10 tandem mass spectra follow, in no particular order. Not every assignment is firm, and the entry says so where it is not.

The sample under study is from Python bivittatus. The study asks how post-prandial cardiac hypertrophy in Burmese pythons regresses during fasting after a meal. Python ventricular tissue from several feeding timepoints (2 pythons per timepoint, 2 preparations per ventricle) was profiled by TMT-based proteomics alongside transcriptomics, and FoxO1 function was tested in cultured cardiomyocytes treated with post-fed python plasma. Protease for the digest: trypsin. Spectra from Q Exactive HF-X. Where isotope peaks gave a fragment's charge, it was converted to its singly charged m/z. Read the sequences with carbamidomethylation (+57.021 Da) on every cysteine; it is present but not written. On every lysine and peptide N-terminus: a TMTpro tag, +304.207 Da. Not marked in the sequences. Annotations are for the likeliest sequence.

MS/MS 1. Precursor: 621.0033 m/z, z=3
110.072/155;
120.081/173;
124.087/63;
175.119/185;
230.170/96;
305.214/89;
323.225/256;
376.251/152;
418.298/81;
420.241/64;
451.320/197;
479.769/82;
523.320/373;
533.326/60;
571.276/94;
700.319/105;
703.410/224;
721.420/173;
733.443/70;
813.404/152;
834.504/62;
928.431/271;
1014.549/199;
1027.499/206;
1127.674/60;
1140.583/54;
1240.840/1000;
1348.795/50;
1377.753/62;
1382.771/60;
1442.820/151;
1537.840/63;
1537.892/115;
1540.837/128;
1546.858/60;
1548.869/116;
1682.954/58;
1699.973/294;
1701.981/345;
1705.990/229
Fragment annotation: y1+ +R = 175.12, y4+ +QHM = 571.28, y5+ +E = 700.32, y6+ +L = 813.40, y7+ +D = 928.43, y8+ +V = 1027.50, y9+ +I = 1140.58, b1+ +A = 376.25, b2+ +F = 523.32, b4+ +PT = 721.42, b5+ +I = 834.50, b4-H2O+ = 703.41, b11-H2O+ = 1537.84, H immonium = 110.07, F immonium = 120.08, whole tag = 305.21
Candidates, best first: {"AFPTIVDLEQHMR": 0.99}

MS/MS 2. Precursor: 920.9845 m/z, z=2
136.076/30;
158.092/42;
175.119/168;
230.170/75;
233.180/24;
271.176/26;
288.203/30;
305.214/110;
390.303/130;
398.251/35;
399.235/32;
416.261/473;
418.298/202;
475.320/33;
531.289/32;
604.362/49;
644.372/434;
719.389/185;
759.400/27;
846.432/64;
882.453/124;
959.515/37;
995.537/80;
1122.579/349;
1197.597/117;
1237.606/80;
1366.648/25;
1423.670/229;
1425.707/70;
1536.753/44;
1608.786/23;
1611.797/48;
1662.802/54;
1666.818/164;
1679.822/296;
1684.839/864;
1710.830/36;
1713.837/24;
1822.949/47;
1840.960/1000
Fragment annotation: y1+ +R = 175.12, y2+ +L = 288.20, y3+ +Q = 416.26, y4+ +D = 531.29, y5+ +L = 644.37, y6+ +D = 759.40, y7+ +S = 846.43, y8+ +I = 959.52, y9+ +Y = 1122.58, y10+ +D = 1237.61, y11+ +E = 1366.65, y12+ +G = 1423.67, b1+ +I = 418.30, b2+ +G = 475.32, b3+ +E = 604.36, b4+ +D = 719.39, b5+ +Y = 882.45, b6+ +I = 995.54, b8+ +SD = 1197.60, b10+ +LD = 1425.71, y1-NH3+ = 158.09, y2-NH3+ = 271.18, y3-H2O+ = 398.25, y3-NH3+ = 399.24, a1+ = 390.30, precursor+ = 1840.96, Y immonium = 136.08, whole tag = 305.21
Candidates, best first: {"IGEDYISDLDQLR": 0.99}

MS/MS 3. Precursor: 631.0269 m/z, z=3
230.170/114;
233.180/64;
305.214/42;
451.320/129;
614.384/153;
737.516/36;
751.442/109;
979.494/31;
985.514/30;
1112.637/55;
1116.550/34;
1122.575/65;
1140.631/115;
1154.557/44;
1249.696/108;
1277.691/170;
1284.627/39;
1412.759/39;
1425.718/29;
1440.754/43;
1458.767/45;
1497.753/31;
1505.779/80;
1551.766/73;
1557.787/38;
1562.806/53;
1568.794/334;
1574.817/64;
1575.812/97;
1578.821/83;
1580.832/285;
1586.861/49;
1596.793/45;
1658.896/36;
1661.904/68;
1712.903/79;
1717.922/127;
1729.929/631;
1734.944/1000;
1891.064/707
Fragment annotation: y1+ +K = 451.32, y2+ +Y = 614.38, y3+ +H = 751.44, y6+ +NCE = 1154.56, b1+ +K = 737.52, b4+ +NCE = 1140.63, b5+ +H = 1277.69, b6+ +Y = 1440.75, a4+ = 1112.64, a5+ = 1249.70, a6+ = 1412.76, precursor+ = 1891.06, whole tag = 305.21
Candidates, best first: {"KNCEHYK": 0.90}

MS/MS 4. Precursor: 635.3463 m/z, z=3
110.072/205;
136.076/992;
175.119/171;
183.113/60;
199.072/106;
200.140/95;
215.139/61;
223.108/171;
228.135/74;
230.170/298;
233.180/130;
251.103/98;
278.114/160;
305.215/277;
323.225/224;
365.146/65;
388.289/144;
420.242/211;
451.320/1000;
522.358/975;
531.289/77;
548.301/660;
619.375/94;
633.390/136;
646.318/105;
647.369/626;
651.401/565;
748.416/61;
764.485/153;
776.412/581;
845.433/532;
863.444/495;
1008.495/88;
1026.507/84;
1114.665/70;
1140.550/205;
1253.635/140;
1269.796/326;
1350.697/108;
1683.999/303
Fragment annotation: y1+ +K = 451.32, y2+ +A = 522.36, y3+ +E = 651.40, y4+ +L = 764.49, b1+ +D = 420.24, b2+ +Q = 548.30, b3+ +V = 647.37, b4+ +E = 776.41, b5+ +S = 863.44, b6+ +Y = 1026.51, b7+ +N = 1140.55, b8+ +L = 1253.64, y3-H2O+ = 633.39, b5-H2O+ = 845.43, b6-H2O+ = 1008.50, a3+ = 619.38, a4+ = 748.42, QV-CO internal = 200.14, SY-CO internal = 223.11, QV internal = 228.14, SY internal = 251.10, YN internal = 278.11, SYN internal = 365.15, Y immonium = 136.08, whole tag = 305.22
Candidates, best first: {"DQVESYNLEAK": 0.99}

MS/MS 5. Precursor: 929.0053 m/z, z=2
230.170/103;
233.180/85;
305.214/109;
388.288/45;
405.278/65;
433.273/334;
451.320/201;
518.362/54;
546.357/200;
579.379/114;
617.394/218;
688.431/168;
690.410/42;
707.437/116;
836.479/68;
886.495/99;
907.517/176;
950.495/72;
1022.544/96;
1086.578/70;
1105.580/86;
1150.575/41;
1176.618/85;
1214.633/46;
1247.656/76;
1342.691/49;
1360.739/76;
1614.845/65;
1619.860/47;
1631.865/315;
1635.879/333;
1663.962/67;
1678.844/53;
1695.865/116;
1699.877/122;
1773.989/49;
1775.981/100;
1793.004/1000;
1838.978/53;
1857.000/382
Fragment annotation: y1+ +K = 451.32, y2+ +Q = 579.38, y3+ +Q = 707.44, y4+ +E = 836.48, y5+ +A = 907.52, y6+ +D = 1022.54, b1+ +Q = 433.27, b2+ +L = 546.36, b3+ +A = 617.39, b4+ +A = 688.43, b6+ +M(ox)D = 950.50, b8+ +AE = 1150.58, y3-NH3+ = 690.41, y7-CH4SO+ = 1105.58, y8-CH4SO+ = 1176.62, y9-CH4SO+ = 1247.66, y10-CH4SO+ = 1360.74, b6-CH4SO+ = 886.50, b8-CH4SO+ = 1086.58, b9-CH4SO+ = 1214.63, b10-CH4SO+ = 1342.69, a1+ = 405.28, a2+ = 518.36, precursor+ = 1857.00, whole tag = 305.21
Candidates, best first: {"QLAAM(ox)DAEQQK": 0.99}

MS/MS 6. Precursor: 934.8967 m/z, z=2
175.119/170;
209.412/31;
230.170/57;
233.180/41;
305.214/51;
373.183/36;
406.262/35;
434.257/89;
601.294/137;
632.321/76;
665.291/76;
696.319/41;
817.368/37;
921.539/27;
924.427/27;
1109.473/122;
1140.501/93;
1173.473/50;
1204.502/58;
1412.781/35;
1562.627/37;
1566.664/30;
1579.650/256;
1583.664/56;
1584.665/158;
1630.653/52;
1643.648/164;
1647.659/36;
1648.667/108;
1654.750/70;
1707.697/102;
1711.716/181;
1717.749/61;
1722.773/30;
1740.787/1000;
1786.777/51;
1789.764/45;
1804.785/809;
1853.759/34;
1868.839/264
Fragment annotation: y1+ +R = 175.12, y5+ = 665.29, y9+ = 1173.47, b1+ +E = 434.26, b3+ +M(ox)D = 696.32, b7+ = 1204.50, b10+ +VEM(ox) = 1579.65, y3-CH4SO+ = 373.18, y5-CH4SO+ = 601.29, y7-CH4SO+ = 817.37, y9-CH4SO+ = 1109.47, b3-CH4SO+ = 632.32, b5-CH4SO+ = 924.43, b7-CH4SO+ = 1140.50, a1+ = 406.26, whole tag = 305.21
Candidates, best first: {"EM(ox)DYETDVEM(ox)DR": 0.90}

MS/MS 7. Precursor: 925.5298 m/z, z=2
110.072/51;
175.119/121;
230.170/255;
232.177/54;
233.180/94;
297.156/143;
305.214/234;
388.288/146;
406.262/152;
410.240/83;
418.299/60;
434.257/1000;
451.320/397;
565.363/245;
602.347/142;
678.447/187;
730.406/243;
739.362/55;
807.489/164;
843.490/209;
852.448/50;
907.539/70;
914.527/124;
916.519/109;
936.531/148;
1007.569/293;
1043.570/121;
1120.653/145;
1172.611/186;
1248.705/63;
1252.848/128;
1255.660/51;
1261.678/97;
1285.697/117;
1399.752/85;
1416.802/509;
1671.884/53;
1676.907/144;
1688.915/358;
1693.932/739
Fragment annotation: y1+ +K = 451.32, y2+ +N = 565.36, y3+ +L = 678.45, y4+ +E = 807.49, y5+ +E = 936.53, y6+ +A = 1007.57, y7+ +I = 1120.65, y8+ +Q = 1248.71, y10+ +PA = 1416.80, b1+ +E = 434.26, b3+ +PA = 602.35, b4+ +Q = 730.41, b5+ +I = 843.49, b6+ +A = 914.53, b7+ +E = 1043.57, b8+ +E = 1172.61, b9+ +L = 1285.70, a1+ = 406.26, precursor-H2O++ = 916.52, PAQ internal = 297.16, PAQI internal = 410.24, whole tag = 305.21
Candidates, best first: {"EPAQIAEELNK": 0.99}

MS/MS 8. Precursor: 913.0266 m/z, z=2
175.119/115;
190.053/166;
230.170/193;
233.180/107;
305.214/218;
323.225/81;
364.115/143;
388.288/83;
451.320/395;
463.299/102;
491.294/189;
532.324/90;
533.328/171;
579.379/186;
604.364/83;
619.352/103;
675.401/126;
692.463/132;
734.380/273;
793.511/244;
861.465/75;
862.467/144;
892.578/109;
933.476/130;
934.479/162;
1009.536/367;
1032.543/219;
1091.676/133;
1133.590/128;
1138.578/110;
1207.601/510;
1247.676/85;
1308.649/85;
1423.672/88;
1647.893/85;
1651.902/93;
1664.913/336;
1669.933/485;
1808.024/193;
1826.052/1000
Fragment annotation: y1+ +K = 451.32, y2+ +Q = 579.38, y3+ +L = 692.46, y4+ +T = 793.51, y5+ +V = 892.58, y7+ +AQ = 1091.68, b1+ +W = 491.29, b2+ +Q = 619.35, b3+ +D = 734.38, b5+ +AQ = 933.48, b6+ +V = 1032.54, b7+ +T = 1133.59, a1+ = 463.30, whole tag = 305.21
Candidates, best first: {"WQDAQVTLQK": 0.99}

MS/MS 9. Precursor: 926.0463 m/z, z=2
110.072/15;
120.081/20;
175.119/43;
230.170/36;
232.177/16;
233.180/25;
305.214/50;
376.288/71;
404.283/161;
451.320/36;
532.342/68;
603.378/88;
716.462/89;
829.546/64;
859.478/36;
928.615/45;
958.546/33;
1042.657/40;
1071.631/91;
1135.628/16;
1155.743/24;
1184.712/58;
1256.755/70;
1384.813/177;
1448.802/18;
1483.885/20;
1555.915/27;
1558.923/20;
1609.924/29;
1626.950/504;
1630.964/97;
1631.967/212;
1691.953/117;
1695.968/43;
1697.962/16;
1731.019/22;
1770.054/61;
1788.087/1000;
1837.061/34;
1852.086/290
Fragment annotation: y1+ +R = 175.12, y10+ = 1135.63, b1+ +V = 404.28, b2+ +Q = 532.34, b3+ +A = 603.38, b4+ +I = 716.46, b5+ +L = 829.55, b6+ +V = 928.62, b7+ +N = 1042.66, b8+ +I = 1155.74, y8-CH4SO+ = 859.48, y9-CH4SO+ = 958.55, y10-CH4SO+ = 1071.63, y11-CH4SO+ = 1184.71, a1+ = 376.29, F immonium = 120.08, whole tag = 305.21
Candidates, best first: {"VQAILVNIFGGIM(ox)R": 0.80, "VQAILVNIFGGLM(ox)R": 0.15}
Mass alone cannot separate the I and L versions.

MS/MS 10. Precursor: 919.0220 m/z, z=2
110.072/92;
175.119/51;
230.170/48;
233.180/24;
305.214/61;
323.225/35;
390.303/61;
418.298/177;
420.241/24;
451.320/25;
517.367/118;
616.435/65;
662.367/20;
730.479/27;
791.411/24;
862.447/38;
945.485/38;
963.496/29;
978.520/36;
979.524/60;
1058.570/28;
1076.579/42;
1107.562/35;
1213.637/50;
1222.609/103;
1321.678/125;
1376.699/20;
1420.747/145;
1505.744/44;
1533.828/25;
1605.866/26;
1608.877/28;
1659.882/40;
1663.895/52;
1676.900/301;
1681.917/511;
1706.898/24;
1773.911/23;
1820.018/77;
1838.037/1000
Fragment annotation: y1+ +R = 175.12, y10+ = 978.52, y11+ +E = 1107.56, b1+ +L = 418.30, b2+ +V = 517.37, b3+ +V = 616.44, b4+ +N = 730.48, a1+ = 390.30, whole tag = 305.21
Candidates, best first: {"LVVNEGSSITSISAR": 0.90}